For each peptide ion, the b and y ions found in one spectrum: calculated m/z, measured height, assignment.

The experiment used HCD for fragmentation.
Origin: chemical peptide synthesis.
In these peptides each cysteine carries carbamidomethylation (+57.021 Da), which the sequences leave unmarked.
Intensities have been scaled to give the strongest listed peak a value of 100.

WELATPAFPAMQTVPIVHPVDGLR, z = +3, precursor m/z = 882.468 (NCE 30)
    (1102.637 | 100) (y10+)
    (316.129 | 51) (b2+)
    (865.475 | 34) (y16++)
    (656.373 | 34) (y6+)
    (1023.054 | 31) (y19++)
    (345.224 | 29) (y3+)
    (429.213 | 19) (b3+)
    (793.432 | 18) (y7+)
    (551.822 | 13) (y10++)
    (1302.753 | 11) (y12+)
    (939.009 | 10) (y17++)
    (1201.705 | 9) (y11+)
    (892.500 | 9) (y8+)
    (1430.811 | 7) (y13+)
    (1729.942 | 6) (y16+)
    (1073.578 | 6) (y20++)
    (500.250 | 5) (b4+)
    (601.298 | 5) (b5+)
    (397.219 | 5) (y7++)
    (175.119 | 4) (y1+)
    (916.456 | 3) (b8+)
    (769.388 | 3) (b7+)
    (974.527 | 3) (y18++)
    (1005.584 | 2) (y9+)
    (781.430 | 2) (y14++)
    (1561.852 | 1) (y14+)
    (460.251 | 1) (y4+)
    (1109.096 | 1) (y21++)
    (1165.638 | 1) (y22++)
    (715.909 | 1) (y13++)

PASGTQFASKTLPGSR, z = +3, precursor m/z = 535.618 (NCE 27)
    (718.878 | 100) (y14++)
    (754.397 | 56) (y15++)
    (416.225 | 24) (y4+)
    (169.097 | 19) (b2+)
    (630.357 | 17) (y6+)
    (675.362 | 12) (y13++)
    (845.484 | 7) (y8+)
    (529.309 | 6) (y5+)
    (542.257 | 5) (b6+)
    (538.772 | 4) (b11++)
    (916.521 | 4) (y9+)
    (646.852 | 4) (y12++)
    (689.325 | 3) (b7+)
    (758.452 | 3) (y7+)
    (256.129 | 3) (b3+)
    (532.298 | 3) (y10++)
    (595.314 | 3) (b12++)
    (423.246 | 3) (y8++)
    (596.328 | 2) (y11++)
    (379.730 | 2) (y7++)
    (1063.589 | 2) (y10+)
    (847.394 | 2) (b9+)
    (760.362 | 2) (b8+)
    (208.616 | 2) (y4++)
    (458.764 | 2) (y9++)
    (975.489 | 1) (b10+)
    (175.119 | 1) (y1+)
    (414.198 | 1) (b5+)
    (319.172 | 1) (y3+)
    (488.248 | 1) (b10++)
    (313.151 | 1) (b4+)
    (715.867 | 1) (b15++)
    (265.158 | 1) (y5++)
    (1191.648 | 1) (y11+)
    (1189.621 | 1) (b12+)

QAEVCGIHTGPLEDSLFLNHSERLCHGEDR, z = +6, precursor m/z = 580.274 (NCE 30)
    (590.609 | 100) (y14+++)
    (755.334 | 46) (y12++)
    (695.657 | 43) (y17+++)
    (527.243 | 41) (b10++)
    (628.304 | 40) (y15+++)
    (657.315 | 39) (y16+++)
    (629.783 | 33) (y10++)
    (175.119 | 31) (y1+)
    (698.313 | 31) (y11++)
    (541.587 | 30) (y13+++)
    (811.876 | 29) (y13++)
    (885.410 | 28) (y14++)
    (812.381 | 26) (b22+++)
    (503.892 | 20) (y12+++)
    (632.311 | 16) (b12++)
    (465.878 | 15) (y11+++)
    (200.103 | 14) (b2+)
    (290.146 | 13) (y2+)
    (740.357 | 12) (b20+++)
    (329.146 | 10) (b3+)
    (586.267 | 9) (y9++)
    (613.269 | 7) (y5+)
    (738.671 | 6) (y18+++)
    (476.210 | 6) (y4+)
    (696.832 | 6) (b13++)
    (205.094 | 4) (y5+++)

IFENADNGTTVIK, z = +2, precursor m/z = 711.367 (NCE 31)
    (1161.575 | 100) (y11+)
    (1032.532 | 89) (y10+)
    (261.160 | 82) (b2+)
    (847.452 | 68) (y8+)
    (918.489 | 52) (y9+)
    (147.113 | 36) (y1+)
    (1308.643 | 32) (y12+)
    (260.197 | 31) (y2+)
    (618.382 | 26) (y6+)
    (460.313 | 17) (y4+)
    (390.202 | 13) (b3+)
    (359.265 | 10) (y3+)
    (561.361 | 8) (y5+)
    (575.282 | 6) (b5+)
    (504.245 | 6) (b4+)
    (804.352 | 5) (b7+)
    (1063.469 | 4) (b10+)
    (690.309 | 2) (b6+)
    (516.770 | 2) (y10++)

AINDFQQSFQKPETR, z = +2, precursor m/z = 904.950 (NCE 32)
    (502.262 | 100) (y4+)
    (992.516 | 43) (y8+)
    (1120.575 | 34) (y9+)
    (276.167 | 27) (y2+)
    (1248.633 | 23) (y10+)
    (630.357 | 23) (y5+)
    (812.889 | 20) (y13++)
    (414.198 | 20) (b4+)
    (185.128 | 15) (b2+)
    (758.416 | 15) (y6+)
    (698.354 | 14) (y11++)
    (1395.702 | 9) (y11+)
    (561.267 | 9) (b5+)
    (175.119 | 9) (y1+)
    (755.868 | 7) (y12++)
    (299.171 | 6) (b3+)
    (689.325 | 6) (b6+)
    (1624.771 | 6) (y13+)
    (1510.729 | 5) (y12+)
    (817.384 | 4) (b7+)
    (624.820 | 4) (y10++)
    (405.209 | 4) (y3+)
    (1179.543 | 2) (b10+)
    (560.791 | 2) (y9++)
    (1051.484 | 2) (b9+)
    (904.416 | 2) (b8+)
    (1533.733 | 1) (b13+)

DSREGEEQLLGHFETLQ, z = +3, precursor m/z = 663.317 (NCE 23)
    (921.437 | 100) (b16++)
    (147.076 | 99) (y1+)
    (864.895 | 73) (b15++)
    (814.371 | 28) (b14++)
    (260.160 | 14) (y2+)
    (522.733 | 9) (b9++)
    (749.850 | 8) (b13++)
    (831.400 | 7) (y7+)
    (466.191 | 5) (b8++)
    (931.375 | 5) (b8+)
    (944.484 | 4) (y8+)
    (815.391 | 4) (y14++)
    (676.315 | 3) (b12++)
    (1044.459 | 3) (b9+)
    (361.208 | 2) (y3+)
    (1057.568 | 2) (y9+)
    (579.275 | 2) (b10++)
    (402.162 | 2) (b7++)
    (472.745 | 2) (y8++)
    (1157.543 | 1) (b10+)

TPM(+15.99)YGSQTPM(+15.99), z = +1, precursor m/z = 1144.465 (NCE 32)
    (263.106 | 100) (y2+)
    (882.366 | 33) (b8+)
    (781.319 | 32) (b7+)
    (364.154 | 22) (y3+)
    (509.206 | 20) (b4+)
    (566.228 | 19) (b5+)
    (199.108 | 18) (b2+)
    (346.143 | 15) (b3+)
    (653.260 | 9) (b6+)
    (166.053 | 6) (y1+)
    (979.419 | 6) (b9+)
    (492.212 | 5) (y4+)
    (799.329 | 5) (y7+)
    (1043.417 | 4) (y9+)

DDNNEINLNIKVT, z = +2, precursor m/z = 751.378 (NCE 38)
    (347.229 | 100) (y3+)
    (588.190 | 59) (b5+)
    (231.061 | 50) (b2+)
    (459.147 | 29) (b4+)
    (219.134 | 24) (y2+)
    (345.104 | 21) (b3+)
    (120.066 | 15) (y1+)
    (460.313 | 14) (y4+)
    (801.483 | 13) (y7+)
    (574.356 | 12) (y5+)
    (687.440 | 8) (y6+)
    (914.567 | 8) (y8+)
    (928.401 | 7) (b8+)
    (701.274 | 5) (b6+)
    (815.317 | 3) (b7+)
    (1043.609 | 3) (y9+)

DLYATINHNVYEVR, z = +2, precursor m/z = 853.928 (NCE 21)
    (1030.506 | 100) (y8+)
    (739.873 | 73) (y12++)
    (796.415 | 60) (y13++)
    (928.452 | 56) (b8+)
    (658.341 | 55) (y11++)
    (1433.670 | 50) (b12+)
    (274.187 | 47) (y2+)
    (622.823 | 45) (y10++)
    (1244.638 | 44) (y10+)
    (1143.591 | 38) (y9+)
    (916.464 | 37) (y7+)
    (175.119 | 24) (y1+)
    (779.405 | 24) (y6+)
    (229.118 | 23) (b2+)
    (566.293 | 22) (y4+)
    (392.182 | 20) (b3+)
    (463.219 | 20) (b4+)
    (403.230 | 20) (y3+)
    (564.266 | 20) (b5+)
    (1141.564 | 18) (b10+)
    (665.362 | 17) (y5+)
    (1042.495 | 16) (b9+)

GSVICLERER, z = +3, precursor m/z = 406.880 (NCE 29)
    (488.256 | 100) (y7++)
    (537.790 | 49) (y8++)
    (431.714 | 44) (y6++)
    (175.119 | 8) (y1+)
    (145.061 | 5) (b2+)
    (351.698 | 4) (y5++)
    (230.635 | 2) (y3++)
    (862.420 | 2) (y6+)
    (460.263 | 2) (y3+)
    (244.129 | 1) (b3+)
    (702.389 | 1) (y5+)
    (581.306 | 1) (y9++)
    (304.162 | 1) (y2+)
    (295.156 | 1) (y4++)
    (589.305 | 1) (y4+)

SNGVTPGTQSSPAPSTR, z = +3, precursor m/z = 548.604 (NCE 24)
    (628.341 | 100) (y6+)
    (314.674 | 45) (y6++)
    (593.297 | 37) (y12++)
    (460.251 | 37) (y4+)
    (202.082 | 31) (b2+)
    (643.820 | 29) (y13++)
    (802.405 | 19) (y8+)
    (259.104 | 16) (b3+)
    (358.172 | 15) (b4+)
    (715.373 | 13) (y7+)
    (459.220 | 13) (b5+)
    (230.629 | 9) (y4++)
    (531.289 | 6) (y5+)
    (358.190 | 6) (y7++)
    (1016.464 | 3) (b11+)
    (714.342 | 3) (b8+)
    (721.865 | 3) (y15++)
    (613.294 | 2) (b7+)
    (842.400 | 2) (b9+)
    (930.464 | 2) (y9+)
    (929.432 | 2) (b10+)
    (693.355 | 1) (y14++)
    (401.706 | 1) (y8++)
    (266.148 | 1) (y5++)

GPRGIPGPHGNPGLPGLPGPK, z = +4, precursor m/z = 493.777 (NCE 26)
    (597.810 | 100) (b13++)
    (333.203 | 72) (y7++)
    (665.398 | 58) (y7+)
    (520.773 | 52) (b11++)
    (654.352 | 44) (b14++)
    (398.240 | 11) (y4+)
    (568.345 | 11) (y6+)
    (481.288 | 4) (b5+)
    (398.876 | 3) (b13+++)
    (155.081 | 3) (b2+)
    (435.241 | 2) (b9++)
    (147.113 | 2) (y1+)
    (511.324 | 2) (y5+)
    (463.751 | 1) (b10++)
    (244.166 | 1) (y2+)
    (569.299 | 1) (b12++)
    (1040.538 | 1) (b11+)
    (926.495 | 1) (b10+)
    (869.474 | 1) (b9+)
    (301.187 | 1) (y3+)
    (389.745 | 1) (y8++)
    (731.389 | 1) (b16++)
    (778.482 | 1) (y8+)
    (576.981 | 1) (b19+++)
    (635.362 | 1) (b7+)
    (446.582 | 1) (y14+++)
    (732.415 | 1) (b8+)
    (256.166 | 1) (y5++)
    (199.624 | 1) (y4++)